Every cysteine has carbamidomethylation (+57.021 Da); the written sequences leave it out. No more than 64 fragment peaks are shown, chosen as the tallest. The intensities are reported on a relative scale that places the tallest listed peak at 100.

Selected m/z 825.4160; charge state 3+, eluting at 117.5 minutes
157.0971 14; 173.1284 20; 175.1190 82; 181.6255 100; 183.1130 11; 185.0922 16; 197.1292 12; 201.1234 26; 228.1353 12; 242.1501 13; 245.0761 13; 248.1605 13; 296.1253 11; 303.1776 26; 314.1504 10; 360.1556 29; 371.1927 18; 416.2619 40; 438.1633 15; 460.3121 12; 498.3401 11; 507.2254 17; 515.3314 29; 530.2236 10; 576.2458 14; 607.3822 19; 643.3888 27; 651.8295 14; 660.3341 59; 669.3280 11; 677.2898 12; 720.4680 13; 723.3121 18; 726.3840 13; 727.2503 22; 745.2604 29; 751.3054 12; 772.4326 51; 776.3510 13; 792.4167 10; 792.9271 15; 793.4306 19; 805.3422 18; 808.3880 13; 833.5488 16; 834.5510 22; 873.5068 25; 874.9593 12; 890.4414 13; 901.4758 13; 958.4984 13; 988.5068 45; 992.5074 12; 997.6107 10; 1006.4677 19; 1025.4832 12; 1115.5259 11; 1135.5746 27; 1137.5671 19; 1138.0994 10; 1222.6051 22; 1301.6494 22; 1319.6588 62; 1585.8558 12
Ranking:
- LSFPFDFSTLPSFSEEQVLQR - almost certain, 99%
PTMs: none
Elemental formula: C115H168N26O35
Calculated monoisotopic mass: 2473.2165 Da
Mass error: +3.9 ppm
Bonds covered: 12 of 20
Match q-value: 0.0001
Protein match: Mdm2, transformed 3T3 cell double minute p53 binding protein (Mtbp, A0A8C2QJE6)
Organism: Cricetulus griseus
Residues the ladder does not order: L1-S2, F3-L10
Fragment ions: internal PS-CO 157.0971, a(2) 173.1284, y(1) 175.1190, b(2)-H2O 183.1130, internal PS 185.0922, b(2) 201.1234, internal QV 228.1353, internal LQ 242.1501, y(2) 303.1776, internal PFD 360.1556, y(3) 416.2619, internal FPFD 507.2254, y(4) 515.3314, y(5) 643.3888, y(11)^2 660.3341, y(6) 772.4326, y(7) 901.4758, y(8) 988.5068, y(9) 1135.5746, y(19)^2 1137.5671, y(10) 1222.6051, y(11)-H2O 1301.6494, y(11) 1319.6588
Likely interfering peptide: LEQLNQYPDFNNYLIFVLTK, 3+, precursor 824.77. Ions: y(2) 248.1605, b(3) 371.1927, y(4) 460.3121, y(5) 607.3822, y(6) 720.4680, y(7) 833.5488

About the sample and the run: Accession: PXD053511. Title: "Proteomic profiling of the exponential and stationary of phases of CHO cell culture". Sample from Cricetulus griseus. Cells treated briefly with cycloheximide, pelleted, RIPA lysis with sonication, semi-automated SP3 tryptic digestion; nano-LC C18 (50 cm PepMap) 140 min gradient, Orbitrap Eclipse positive-mode DDA with HCD, Orbitrap MS2. Recorded for this sample: strain: CHO-K1GS (non-antibody producing); material: cell pellet; medium: CD FortiCHO with 4 mM L-glutamine; treatment: cycloheximide before harvest; dose: 100 µg/ml for 5 min; time: 96 h (exponential phase). Proteins were subjected to digestion with trypsin. These are HCD spectra acquired on Orbitrap Eclipse.